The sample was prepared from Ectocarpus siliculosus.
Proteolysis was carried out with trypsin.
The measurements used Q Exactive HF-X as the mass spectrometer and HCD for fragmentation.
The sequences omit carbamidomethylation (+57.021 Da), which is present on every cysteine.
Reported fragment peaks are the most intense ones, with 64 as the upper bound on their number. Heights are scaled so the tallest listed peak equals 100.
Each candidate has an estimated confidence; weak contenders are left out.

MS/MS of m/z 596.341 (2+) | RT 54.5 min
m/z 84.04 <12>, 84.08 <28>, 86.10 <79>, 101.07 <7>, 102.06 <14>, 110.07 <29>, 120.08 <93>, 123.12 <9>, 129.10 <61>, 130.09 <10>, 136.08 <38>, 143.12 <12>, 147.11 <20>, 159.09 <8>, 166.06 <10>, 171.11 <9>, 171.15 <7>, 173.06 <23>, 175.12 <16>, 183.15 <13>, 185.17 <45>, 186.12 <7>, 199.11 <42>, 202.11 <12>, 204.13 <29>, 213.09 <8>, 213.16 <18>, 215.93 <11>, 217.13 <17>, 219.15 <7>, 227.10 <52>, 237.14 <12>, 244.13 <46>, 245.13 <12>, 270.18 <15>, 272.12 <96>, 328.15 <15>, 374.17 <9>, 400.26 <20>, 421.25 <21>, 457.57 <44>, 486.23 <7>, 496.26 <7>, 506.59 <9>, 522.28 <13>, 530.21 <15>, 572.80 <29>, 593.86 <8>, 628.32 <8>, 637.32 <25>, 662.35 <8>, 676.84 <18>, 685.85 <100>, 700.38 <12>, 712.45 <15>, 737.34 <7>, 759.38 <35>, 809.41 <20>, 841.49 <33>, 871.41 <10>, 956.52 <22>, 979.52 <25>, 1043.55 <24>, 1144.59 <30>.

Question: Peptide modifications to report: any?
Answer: Modifications to report: none.

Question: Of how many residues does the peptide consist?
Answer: A total of 11 residues.

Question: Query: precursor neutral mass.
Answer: Mass (neutral) 1190.667 Da, computed as (m/z − 1.00728) × 2.

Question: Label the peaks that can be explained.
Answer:
- 147.11: y1
- 662.35: y6
- 809.41: y7
- 979.52: y9
- 213.16: b2
- 270.18: b3
- 129.10: y1-H2O
- 130.09: y1-NH3
- 185.17: a2
- 84.04: Q-NH3 immonium
- 84.08: K-NH3 immonium
- 86.10: L/I immonium
- 101.07: Q immonium
- 120.08: F immonium

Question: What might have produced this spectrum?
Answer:
* LVGIFNATQTK | very high, 99%

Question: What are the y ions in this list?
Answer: y1, y6, y7 and y9.